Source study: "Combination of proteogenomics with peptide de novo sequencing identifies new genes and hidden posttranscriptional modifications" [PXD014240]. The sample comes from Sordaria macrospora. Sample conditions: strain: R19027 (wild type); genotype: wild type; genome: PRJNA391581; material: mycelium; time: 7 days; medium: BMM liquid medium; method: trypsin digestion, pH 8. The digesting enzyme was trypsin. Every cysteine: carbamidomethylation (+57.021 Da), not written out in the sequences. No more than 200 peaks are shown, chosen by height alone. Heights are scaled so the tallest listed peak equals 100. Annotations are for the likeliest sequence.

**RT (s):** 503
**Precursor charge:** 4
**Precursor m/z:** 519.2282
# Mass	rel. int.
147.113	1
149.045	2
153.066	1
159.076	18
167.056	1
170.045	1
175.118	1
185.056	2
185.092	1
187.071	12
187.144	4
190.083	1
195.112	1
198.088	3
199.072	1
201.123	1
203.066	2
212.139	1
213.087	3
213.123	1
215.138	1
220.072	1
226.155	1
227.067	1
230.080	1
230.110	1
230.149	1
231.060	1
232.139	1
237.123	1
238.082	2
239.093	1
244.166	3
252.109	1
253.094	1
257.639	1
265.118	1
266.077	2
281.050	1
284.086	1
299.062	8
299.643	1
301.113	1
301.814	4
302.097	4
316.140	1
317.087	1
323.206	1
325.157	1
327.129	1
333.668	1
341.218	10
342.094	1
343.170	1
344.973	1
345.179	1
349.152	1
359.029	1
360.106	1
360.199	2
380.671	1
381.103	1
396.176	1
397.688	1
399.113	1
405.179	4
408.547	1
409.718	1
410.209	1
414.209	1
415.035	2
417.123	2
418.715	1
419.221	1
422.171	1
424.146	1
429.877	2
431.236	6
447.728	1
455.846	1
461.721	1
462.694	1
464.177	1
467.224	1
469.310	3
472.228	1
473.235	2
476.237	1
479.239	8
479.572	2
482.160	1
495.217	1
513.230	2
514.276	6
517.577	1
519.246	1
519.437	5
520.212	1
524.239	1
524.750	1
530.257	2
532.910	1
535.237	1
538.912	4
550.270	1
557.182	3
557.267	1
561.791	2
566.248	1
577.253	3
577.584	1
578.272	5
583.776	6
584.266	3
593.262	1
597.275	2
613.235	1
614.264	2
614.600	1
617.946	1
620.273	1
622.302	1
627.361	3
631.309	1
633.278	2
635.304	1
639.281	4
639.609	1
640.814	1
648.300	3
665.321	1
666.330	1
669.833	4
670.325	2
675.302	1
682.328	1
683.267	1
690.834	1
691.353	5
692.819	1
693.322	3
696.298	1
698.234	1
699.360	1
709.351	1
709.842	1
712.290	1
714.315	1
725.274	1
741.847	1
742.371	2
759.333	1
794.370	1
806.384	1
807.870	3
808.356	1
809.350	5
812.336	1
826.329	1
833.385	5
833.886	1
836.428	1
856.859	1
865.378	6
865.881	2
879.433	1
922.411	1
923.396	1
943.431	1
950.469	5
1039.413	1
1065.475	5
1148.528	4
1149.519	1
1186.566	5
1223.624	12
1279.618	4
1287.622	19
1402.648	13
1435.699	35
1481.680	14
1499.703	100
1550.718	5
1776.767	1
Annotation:
- y1, 175.118
- y2, 232.139
- y3, 360.199
- y4, 431.236
- y5, 578.272
- y6, 691.353
- y7, 806.384
- y8, 943.431
- y8 2+, 472.228
- y9 2+, 550.270
- y10, 1186.566
- y11, 1287.622
- y11 3+, 429.877
- y12, 1402.648
- y13, 1499.703
- y14 2+, 807.870
- y14 3+, 538.912
- y15 2+, 865.378
- y15 3+, 577.253
- y16 3+, 620.273
- y17 3+, 639.281
- b2, 159.076
- y3-NH3, 343.170
- y4-NH3, 414.209
- y5-CH4SO, 514.276
- y6-CH4SO, 627.361
- y11-CH4SO, 1223.624
- y11-H2O 2+, 635.304
- y12-H2O 2+, 692.819
- y12-NH3 2+, 693.322
- y13-CH4SO, 1435.699
- y13-H2O, 1481.680
- y13-NH3 2+, 741.847
- y15-CH4SO 2+, 833.385
- y15-NH3 2+, 856.859
- b3-H2O, 198.088
- b4-H2O, 327.129
- b6-H2O, 557.182
- b13-H2O 2+, 683.267
- internal DP-CO, 185.092
- internal GE, 187.071
- internal DD-CO, 203.066
- internal DP, 213.087
- internal DD, 231.060
- internal HD, 253.094
- internal GED-H2O, 284.086
- internal GED, 302.097
- internal EDD-H2O, 342.094
- internal EDD, 360.106
- internal GEDD, 417.123
- internal PDTSR, 557.267
- y15 3+ M+1, 577.584
- y15-CH4SO 2+ M+1, 833.886
- y15 2+ M+1, 865.881
Call: GTGEDDPDTSRHDIM[+15.9949]AQGR
Reliability: very high, 99%
Mods: oxidation on M15
Calculated mass: 2072.8818 Da
Precursor error: +0.9 ppm
Matched intensity: 64%